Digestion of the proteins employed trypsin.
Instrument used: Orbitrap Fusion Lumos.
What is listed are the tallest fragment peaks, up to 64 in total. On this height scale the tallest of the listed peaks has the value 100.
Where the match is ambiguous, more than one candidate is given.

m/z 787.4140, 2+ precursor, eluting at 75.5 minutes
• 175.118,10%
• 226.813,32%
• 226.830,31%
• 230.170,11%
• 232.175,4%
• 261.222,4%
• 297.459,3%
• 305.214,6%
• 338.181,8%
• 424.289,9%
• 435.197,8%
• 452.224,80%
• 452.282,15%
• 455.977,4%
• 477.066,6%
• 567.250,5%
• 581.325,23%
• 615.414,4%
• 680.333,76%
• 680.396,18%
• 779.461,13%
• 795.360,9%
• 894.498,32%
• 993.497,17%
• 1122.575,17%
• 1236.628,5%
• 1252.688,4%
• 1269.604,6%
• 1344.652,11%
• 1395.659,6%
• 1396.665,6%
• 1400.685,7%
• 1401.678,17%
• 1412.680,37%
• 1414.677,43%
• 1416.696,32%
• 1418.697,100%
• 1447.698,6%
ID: [+304.2071]-FEVVDIDNYR
Certainty: 0.99
Monoisotopic mass: 1572.8109 Da; Precursor error: +1.6 ppm; Share of listed intensity explained: 42%; Order not fixed by the main ion series: none
Peak assignments:
  175.12 y1
  305.21 intact tag
  338.18 y2
  424.29 a1
  435.20 y3-NH3
  452.22 y3
  452.28 b1
  567.25 y4
  581.33 b2
  680.33 y5
  680.40 b3
  779.46 b4
  795.36 y6
  993.50 y8
  1236.63 b8